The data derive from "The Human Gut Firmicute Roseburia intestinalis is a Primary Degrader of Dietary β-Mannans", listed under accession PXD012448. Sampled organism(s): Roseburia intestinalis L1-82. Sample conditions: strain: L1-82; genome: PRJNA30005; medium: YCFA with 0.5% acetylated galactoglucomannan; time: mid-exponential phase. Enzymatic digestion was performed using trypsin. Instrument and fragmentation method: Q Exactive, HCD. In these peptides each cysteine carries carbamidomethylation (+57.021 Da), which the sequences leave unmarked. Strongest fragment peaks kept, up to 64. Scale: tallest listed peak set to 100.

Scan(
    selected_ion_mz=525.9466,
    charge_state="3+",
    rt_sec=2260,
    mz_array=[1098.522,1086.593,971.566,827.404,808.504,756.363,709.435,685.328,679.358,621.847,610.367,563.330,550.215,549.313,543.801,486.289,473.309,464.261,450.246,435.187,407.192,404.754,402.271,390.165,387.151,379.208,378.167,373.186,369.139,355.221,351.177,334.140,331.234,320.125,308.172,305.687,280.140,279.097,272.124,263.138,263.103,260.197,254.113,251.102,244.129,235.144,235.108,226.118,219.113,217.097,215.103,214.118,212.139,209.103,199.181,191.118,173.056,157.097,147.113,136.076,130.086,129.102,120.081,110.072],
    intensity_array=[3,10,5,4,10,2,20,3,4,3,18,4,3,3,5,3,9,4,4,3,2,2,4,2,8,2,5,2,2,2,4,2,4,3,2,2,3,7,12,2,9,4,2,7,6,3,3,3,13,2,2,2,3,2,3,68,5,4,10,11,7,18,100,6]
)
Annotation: 147.113 = y1+, 260.197 = y2+, 331.234 = y3+, 402.271 = y4+, 473.309 = y5+, 610.367 = y6+, 305.687 = y6++, 709.435 = y7+, 355.221 = y7++, 808.504 = y8+, 404.754 = y8++, 971.566 = y9+, 486.289 = y9++, 1086.593 = y10+, 543.801 = y10++, 621.847 = y12++, 679.358 = y13++, 219.113 = b2+, 334.140 = b3+, 129.102 = y1-H2O+, 130.086 = y1-NH3+, 191.118 = a2+, 157.097 = internal GV, 173.056 = internal DG, 209.103 = internal HA, 214.118 = internal AAA, 215.103 = internal VD, 235.108 = internal FD-CO, 235.144 = internal YV-CO, 251.102 = internal DY-CO, 263.103 = internal FD, 263.138 = internal YV, 272.124 = internal DGV, 279.097 = internal DY, 280.140 = internal HAA, 308.172 = internal VHA, 320.125 = internal FDG, 351.177 = internal HAAA, 378.167 = internal VDY, 379.208 = internal VHAA, 387.151 = internal DGVD, 435.187 = internal GVDY, 110.072 = immonium H, 120.081 = immonium F, 136.076 = immonium Y
Top candidate: AFDGVDYVVHAAALK (high, 99%)
Molecular formula: C73H110N18O21 | Monoisotopic mass: 1574.8093 Da | Protein: UDP-N-acetylglucosamine 4,6-dehydratase (pseB, C7GBG7) | Location: 73-87 | Stretches of unproven order: A1-F2, G4-V5